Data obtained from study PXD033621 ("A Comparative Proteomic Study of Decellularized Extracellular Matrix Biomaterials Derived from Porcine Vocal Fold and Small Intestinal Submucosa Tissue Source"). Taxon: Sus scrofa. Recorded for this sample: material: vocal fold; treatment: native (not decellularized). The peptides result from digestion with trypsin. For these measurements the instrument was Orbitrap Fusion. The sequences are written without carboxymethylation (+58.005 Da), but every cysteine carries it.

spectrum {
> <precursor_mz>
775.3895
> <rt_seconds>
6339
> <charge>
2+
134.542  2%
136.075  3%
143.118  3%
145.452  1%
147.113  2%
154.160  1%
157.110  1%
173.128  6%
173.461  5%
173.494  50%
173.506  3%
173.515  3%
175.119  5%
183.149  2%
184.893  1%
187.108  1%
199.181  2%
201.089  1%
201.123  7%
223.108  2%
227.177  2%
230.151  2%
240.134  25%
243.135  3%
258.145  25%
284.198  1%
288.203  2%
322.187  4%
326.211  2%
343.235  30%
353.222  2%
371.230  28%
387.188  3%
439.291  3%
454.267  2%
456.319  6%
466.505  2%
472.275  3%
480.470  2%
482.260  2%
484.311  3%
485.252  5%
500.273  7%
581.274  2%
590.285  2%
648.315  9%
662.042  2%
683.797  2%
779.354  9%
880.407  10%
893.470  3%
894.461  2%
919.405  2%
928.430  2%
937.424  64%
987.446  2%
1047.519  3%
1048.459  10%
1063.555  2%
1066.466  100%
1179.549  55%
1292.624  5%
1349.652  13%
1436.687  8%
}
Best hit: ISGLIEGTMYYFR, firm
Precursor error: -0.1 ppm; Share of listed intensity explained: 79%; Precursor neutral mass: 1548.764 Da; Residues the ladder does not order: none
Peak annotations: 136.08 is Y immonium | 157.11 is y1-H2O | 173.13 is a2 | 175.12 is y1 | 199.18 is internal LI-CO | 201.12 is b2 | 227.18 is internal LI | 230.15 is a3 | 240.13 is b3-H2O | 243.14 is internal IE | 258.15 is b3 | 284.20 is internal GLI | 322.19 is y2 | 343.24 is a4 | 353.22 is b4-H2O | 371.23 is b4 | 456.32 is a5 | 484.31 is b5 | 485.25 is y3 | 581.27 is y9-H2O++ | 590.29 is y9++ | 648.32 is y4 | 779.35 is y5 | 880.41 is y6 | 919.41 is y7-H2O | 937.42 is y7 | 1047.52 is b10-H2O | 1048.46 is y8-H2O | 1066.47 is y8 | 1179.55 is y9 | 1292.62 is y10 | 1349.65 is y11 | 1436.69 is y12